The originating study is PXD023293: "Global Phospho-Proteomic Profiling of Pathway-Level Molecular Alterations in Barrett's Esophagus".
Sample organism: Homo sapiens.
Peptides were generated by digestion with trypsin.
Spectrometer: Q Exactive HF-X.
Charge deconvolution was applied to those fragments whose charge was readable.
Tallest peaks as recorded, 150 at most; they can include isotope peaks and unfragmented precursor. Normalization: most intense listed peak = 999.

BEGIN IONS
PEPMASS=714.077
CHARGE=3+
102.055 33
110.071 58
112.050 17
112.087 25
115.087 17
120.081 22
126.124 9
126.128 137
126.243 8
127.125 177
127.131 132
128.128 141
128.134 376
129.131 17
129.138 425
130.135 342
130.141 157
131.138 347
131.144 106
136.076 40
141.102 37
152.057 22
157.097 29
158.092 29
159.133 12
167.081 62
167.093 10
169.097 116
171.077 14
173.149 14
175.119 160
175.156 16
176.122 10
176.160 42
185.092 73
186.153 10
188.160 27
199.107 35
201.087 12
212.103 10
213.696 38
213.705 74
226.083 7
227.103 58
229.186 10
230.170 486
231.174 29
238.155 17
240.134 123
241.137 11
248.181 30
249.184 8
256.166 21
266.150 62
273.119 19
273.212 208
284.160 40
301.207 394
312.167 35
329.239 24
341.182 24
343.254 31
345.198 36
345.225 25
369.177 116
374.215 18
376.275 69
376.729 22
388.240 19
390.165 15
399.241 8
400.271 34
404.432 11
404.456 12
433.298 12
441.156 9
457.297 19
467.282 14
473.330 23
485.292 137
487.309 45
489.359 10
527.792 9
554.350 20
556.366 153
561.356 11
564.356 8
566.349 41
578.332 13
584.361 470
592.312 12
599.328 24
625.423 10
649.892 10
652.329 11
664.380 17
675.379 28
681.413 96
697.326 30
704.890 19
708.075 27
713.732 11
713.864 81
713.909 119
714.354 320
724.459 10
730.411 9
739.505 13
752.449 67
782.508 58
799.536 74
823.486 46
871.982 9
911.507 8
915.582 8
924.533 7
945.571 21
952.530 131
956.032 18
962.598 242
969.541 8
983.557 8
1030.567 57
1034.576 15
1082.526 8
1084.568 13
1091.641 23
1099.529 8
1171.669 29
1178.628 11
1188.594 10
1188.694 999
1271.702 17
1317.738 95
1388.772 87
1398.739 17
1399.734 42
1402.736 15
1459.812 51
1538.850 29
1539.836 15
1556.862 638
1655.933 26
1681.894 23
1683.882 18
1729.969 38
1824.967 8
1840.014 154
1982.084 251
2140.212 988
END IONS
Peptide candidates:
1. [TMT6plex]-APSVPAAEPEYPK[TMT6plex]GIR | firm
Mods: a TMT 6/10/11-plex tag on the N-terminus and a TMT 6/10/11-plex tag on K13
Formula: C92[13C]8H160N22[15N]2O27
Calculated monoisotopic mass: 2139.2094 Da
Intensity explained: 81%
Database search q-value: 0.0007
Protein match: Adenylate kinase 2, mitochondrial (AK2, P54819)
Species: Homo sapiens
What each peak is: 102.055 immonium E | 112.087 immonium R-NH3 | 126.124 tag reporter | 126.128 tag reporter | 127.125 tag reporter | 127.131 tag reporter | 128.128 tag reporter | 128.134 tag reporter | 129.131 tag reporter | 129.138 tag reporter | 130.135 tag reporter | 130.141 tag reporter | 131.138 tag reporter | 131.144 tag reporter | 136.076 immonium Y | 141.102 int. PA-CO | 157.097 int. PS-CO | 158.092 y1-NH3+ | 167.081 int. PS-H2O | 169.097 int. PA | 175.119 y1+ | 176.122 y1+ isotope | 185.092 int. PS | 199.107 int. EP-CO | 201.087 int. AE | 227.103 int. EP | 230.170 intact tag | 231.174 intact tag isotope | 240.134 int. PAA | 241.137 int. PAA isotope | 266.150 int. PSV-H2O | 273.212 a1+ | 284.160 int. PSV | 301.207 b1+ | 345.225 y3+ | 369.177 int. PAAE | 390.165 int. PEY | 400.271 y5++ | 457.297 a3+ | 467.282 b3-H2O+ | 485.292 b3+ | 556.366 a4+ | 566.349 b4-H2O+ | 584.361 b4+ | 625.423 int. PK[TMT6plex]GI | 681.413 b5+ | 708.075 p-H2O+++ | 724.459 a6+ | 730.411 y11++ | 752.449 b6+ | 782.508 y5-NH3+ | 799.536 y5+ | 823.486 b7+ | 871.982 y14++ | 911.507 y15-H2O++ | 924.533 a8+ | 945.571 y6-NH3+ | 952.530 b8+ | 962.598 y6+ | 983.557 b15++ | 1091.641 y7+ | 1171.669 y8-NH3+ | 1178.628 b10+ | 1188.694 y8+ | 1317.738 y9+ | 1388.772 y10+ | 1459.812 y11+ | 1538.850 y12-H2O+ | 1556.862 y12+ | 1655.933 y13+ | 1840.014 y15+ | 2140.212 p+